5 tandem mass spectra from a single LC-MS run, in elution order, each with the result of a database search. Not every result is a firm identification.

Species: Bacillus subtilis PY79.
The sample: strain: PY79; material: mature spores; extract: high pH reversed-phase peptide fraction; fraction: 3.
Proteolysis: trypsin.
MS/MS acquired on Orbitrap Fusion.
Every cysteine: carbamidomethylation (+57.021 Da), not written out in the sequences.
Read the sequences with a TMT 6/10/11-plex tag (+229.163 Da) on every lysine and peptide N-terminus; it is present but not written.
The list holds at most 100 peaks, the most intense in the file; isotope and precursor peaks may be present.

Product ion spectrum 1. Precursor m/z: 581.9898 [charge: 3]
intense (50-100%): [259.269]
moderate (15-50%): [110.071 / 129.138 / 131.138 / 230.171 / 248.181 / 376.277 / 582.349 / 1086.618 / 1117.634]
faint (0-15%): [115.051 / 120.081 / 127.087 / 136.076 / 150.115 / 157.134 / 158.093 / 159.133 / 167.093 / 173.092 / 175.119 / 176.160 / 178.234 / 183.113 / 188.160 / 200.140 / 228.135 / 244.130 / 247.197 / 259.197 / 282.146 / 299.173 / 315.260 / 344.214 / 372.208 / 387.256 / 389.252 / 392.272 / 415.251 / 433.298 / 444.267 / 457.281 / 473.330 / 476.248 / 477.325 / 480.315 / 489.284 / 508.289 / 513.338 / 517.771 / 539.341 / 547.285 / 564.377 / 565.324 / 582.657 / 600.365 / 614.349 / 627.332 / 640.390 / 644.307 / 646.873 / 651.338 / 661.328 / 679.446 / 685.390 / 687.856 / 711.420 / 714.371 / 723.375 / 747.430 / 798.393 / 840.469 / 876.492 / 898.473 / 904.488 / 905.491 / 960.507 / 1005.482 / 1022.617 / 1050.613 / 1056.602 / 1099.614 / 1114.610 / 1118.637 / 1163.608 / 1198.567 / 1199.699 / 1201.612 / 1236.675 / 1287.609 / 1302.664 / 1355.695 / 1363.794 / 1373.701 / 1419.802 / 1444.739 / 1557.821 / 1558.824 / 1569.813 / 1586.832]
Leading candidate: NAPDHKDGYIR
Chance of being right: 90%
Explained intensity: 28%; Neutral mass: 1742.948 Da
Peak labels:
131.138 → reporter ion
129.138 → reporter ion
230.171 → tag ion
110.071 → imm(H)
1117.634 → y7
175.119 → y1
627.332 → b4
508.289 → y4
1118.637 → y7 isotope
415.251 → b2
344.214 → b1
387.256 → a2
1099.614 → y7-H2O
136.076 → imm(Y)
1236.675 → b7
158.093 → y1-NH3

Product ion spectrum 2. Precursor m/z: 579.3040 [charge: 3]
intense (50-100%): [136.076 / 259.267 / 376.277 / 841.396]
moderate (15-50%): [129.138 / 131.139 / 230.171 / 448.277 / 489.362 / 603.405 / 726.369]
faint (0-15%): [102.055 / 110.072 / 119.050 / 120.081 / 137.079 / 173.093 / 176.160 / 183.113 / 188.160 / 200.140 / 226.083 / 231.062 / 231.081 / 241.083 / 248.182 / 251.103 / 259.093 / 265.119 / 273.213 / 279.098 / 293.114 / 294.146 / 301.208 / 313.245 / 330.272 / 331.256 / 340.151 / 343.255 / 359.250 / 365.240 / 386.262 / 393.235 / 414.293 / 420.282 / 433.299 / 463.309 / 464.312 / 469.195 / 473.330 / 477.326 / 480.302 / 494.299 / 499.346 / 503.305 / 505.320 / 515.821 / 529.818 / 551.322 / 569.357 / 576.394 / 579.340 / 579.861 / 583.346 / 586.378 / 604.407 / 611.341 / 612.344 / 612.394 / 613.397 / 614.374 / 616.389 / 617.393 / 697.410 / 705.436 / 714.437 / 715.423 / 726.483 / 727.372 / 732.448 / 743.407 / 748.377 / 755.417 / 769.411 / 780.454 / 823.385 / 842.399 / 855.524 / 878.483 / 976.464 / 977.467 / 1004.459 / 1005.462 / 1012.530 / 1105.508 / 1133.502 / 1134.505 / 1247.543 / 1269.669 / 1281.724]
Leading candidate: AFYDDYENLK
Chance of being right: 99%
Explained intensity: 73%; Neutral mass: 1734.890 Da
Peak labels:
841.396 → b5
376.277 → y1
136.076 → imm(Y)
230.171 → tag ion
131.139 → reporter ion
726.369 → b4
448.277 → b2
603.405 → y3
129.138 → reporter ion
489.362 → y2
842.399 → b5 isotope
611.341 → b3
301.208 → b1
586.378 → y3-NH3
715.423 → y4-NH3
1004.459 → b6
732.448 → y4
976.464 → a6
102.055 → imm(E)
120.081 → imm(F)
1133.502 → b7
273.213 → a1
420.282 → a2
583.346 → a3
251.103 → int YD-CO
714.437 → y4-H2O
727.372 → b4 isotope
1247.543 → b8
1105.508 → a7
823.385 → b5-H2O
1005.462 → b6 isotope
293.114 → int YE
612.344 → b3 isotope
137.079 → imm(Y) isotope
279.098 → int YD
359.250 → y1-NH3
231.062 → int DD
265.119 → int YE-CO
977.467 → a6 isotope
878.483 → y5-NH3
604.407 → y3 isotope
1134.505 → b7 isotope

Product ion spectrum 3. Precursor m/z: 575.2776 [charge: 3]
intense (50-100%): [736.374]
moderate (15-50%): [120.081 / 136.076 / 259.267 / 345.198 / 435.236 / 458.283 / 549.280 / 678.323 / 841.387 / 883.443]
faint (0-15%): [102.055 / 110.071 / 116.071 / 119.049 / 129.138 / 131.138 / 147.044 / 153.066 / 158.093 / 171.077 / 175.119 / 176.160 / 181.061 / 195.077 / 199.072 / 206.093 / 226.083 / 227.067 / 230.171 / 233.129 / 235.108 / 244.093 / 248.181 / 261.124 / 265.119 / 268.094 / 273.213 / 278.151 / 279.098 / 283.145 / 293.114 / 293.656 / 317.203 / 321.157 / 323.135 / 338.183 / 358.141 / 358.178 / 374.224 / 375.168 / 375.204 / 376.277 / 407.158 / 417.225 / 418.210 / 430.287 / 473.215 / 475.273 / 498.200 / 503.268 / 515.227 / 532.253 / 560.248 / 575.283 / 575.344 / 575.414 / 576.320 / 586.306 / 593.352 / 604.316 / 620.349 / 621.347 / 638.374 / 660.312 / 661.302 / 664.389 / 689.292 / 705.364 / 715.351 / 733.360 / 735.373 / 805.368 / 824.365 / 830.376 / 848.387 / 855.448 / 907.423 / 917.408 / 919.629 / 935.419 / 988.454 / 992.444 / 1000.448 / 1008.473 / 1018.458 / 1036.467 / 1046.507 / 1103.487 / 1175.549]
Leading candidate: DLYDFYENPYR
Chance of being right: 99%
Explained intensity: 77%; Neutral mass: 1722.811 Da
Peak labels:
736.374 → b4
136.076 → imm(Y)
120.081 → imm(F)
678.323 → y5
458.283 → b2
435.236 → y3
883.443 → b5
549.280 → y4
841.387 → y6
345.198 → b1
621.347 → b3
418.210 → y3-NH3
175.119 → y1
855.448 → a5
129.138 → reporter ion
532.253 → y4-NH3
430.287 → a2
131.138 → reporter ion
230.171 → tag ion
988.454 → y7
233.129 → int PY-CO
660.312 → y5-H2O
593.352 → a3
321.157 → y2-NH3
102.055 → imm(E)
338.183 → y2
261.124 → int PY
661.302 → y5-NH3
265.119 → int YE-CO
1046.507 → b6
293.114 → int YE
158.093 → y1-NH3
1103.487 → y8
244.093 → int EN
226.083 → int EN-H2O
417.225 → y3-H2O
824.365 → y6-NH3
317.203 → a1
375.168 → int NPY
279.098 → int YD
575.283 → prec 3+
1175.549 → b7
407.158 → int YEN

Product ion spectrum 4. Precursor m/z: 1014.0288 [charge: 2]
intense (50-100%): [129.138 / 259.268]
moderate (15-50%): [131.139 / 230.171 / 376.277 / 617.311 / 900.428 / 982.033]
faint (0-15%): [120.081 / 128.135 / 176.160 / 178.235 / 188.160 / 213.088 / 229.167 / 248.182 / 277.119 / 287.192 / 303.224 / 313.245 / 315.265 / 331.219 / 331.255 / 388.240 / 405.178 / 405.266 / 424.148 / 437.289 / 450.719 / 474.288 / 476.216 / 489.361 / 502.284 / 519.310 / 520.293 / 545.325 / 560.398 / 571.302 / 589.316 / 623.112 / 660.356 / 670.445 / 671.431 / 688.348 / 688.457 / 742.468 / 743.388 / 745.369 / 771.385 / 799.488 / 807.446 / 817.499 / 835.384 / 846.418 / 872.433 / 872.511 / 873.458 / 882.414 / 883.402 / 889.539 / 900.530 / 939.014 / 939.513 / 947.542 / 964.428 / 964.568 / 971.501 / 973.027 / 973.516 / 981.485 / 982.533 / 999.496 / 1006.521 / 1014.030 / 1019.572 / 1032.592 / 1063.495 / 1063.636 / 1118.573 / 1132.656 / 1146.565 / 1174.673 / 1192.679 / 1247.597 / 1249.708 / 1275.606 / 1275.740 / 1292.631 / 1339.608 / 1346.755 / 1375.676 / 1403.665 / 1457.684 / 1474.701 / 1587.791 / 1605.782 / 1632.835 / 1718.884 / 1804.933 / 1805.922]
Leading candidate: TGNDAM[Oxidation]EVFEQALK
Chance of being right: 99%
Explained intensity: 67%; Neutral mass: 2026.043 Da
Peak labels:
129.138 → reporter ion
617.311 → b4
230.171 → tag ion
131.139 → reporter ion
376.277 → y1
900.428 → b7-CH4SO
982.033 → prec-CH4SO 2+
489.361 → y2
999.496 → b8-CH4SO
688.348 → b5
560.398 → y3
964.568 → y6
688.457 → y4
771.385 → b6-CH4SO
1146.565 → b9-CH4SO
331.219 → b1
1275.606 → b10-CH4SO
817.499 → y5
589.316 → a4
1403.665 → b11-CH4SO
982.533 → prec-CH4SO 2+ isotope
474.288 → a3
1063.636 → y7
502.284 → b3
1346.755 → y10-CH4SO
303.224 → a1
964.428 → b7
1192.679 → y8
388.240 → b2
671.431 → y4-NH3
1474.701 → b12-CH4SO
1063.495 → b8
120.081 → imm(F)
660.356 → a5
1174.673 → y8-H2O
405.178 → int FEQ
799.488 → y5-H2O
128.135 → reporter ion
835.384 → b6
670.445 → y4-H2O
1339.608 → b10
476.216 → int FEQA
947.542 → y6-NH3
1587.791 → b13-CH4SO
1014.030 → prec 2+

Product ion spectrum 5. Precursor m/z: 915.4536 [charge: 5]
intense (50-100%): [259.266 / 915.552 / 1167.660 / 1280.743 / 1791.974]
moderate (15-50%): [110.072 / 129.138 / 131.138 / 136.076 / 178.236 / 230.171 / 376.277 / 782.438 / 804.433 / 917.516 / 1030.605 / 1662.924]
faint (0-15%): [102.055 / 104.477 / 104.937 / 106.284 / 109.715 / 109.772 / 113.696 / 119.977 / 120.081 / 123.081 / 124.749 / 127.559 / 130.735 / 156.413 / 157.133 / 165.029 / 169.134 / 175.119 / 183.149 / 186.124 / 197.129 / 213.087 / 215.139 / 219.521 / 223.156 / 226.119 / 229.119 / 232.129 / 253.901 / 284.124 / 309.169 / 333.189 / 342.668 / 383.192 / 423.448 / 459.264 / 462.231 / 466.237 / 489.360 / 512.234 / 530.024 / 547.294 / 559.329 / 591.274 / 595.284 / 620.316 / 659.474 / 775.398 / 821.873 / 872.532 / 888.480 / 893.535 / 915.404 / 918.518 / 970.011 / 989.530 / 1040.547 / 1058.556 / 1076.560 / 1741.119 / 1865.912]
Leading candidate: TTDVTGIIHLPEGVEM[Oxidation]VMPGDNTEM[Oxidation]NVELISTIAIEEGTR
Chance of being right: 50%
Other contenders: TTDVTGIIHLPEGVEM[Oxidation]VM[Oxidation]PGDNTEMNVELISTIAIEEGTR, 35%; TTDVTGIIHLPEGVEMVM[Oxidation]PGDNTEM[Oxidation]NVELISTIAIEEGTR, 5%
Localization is not certain.
Neutral mass: 4572.232 Da
Peak labels (top candidate):
1167.660 → b9
1280.743 → b10
1791.974 → b15
1030.605 → b8
917.516 → b7
129.138 → reporter ion
1662.924 → b14
230.171 → tag ion
804.433 → b6
131.138 → reporter ion
110.072 → imm(H)
782.438 → b13 2+
1076.560 → y10
775.398 → y7
888.480 → y8
175.119 → y1
970.011 → b16 2+
197.129 → int TI-H2O
989.530 → y9
512.234 → int PEGVE
547.294 → b3
215.139 → int TI
333.189 → y3
591.274 → y5
1058.556 → y10-H2O
462.231 → y4
383.192 → int PEGV
229.119 → int VE
284.124 → int PEG
102.055 → imm(E)
918.518 → b7 isotope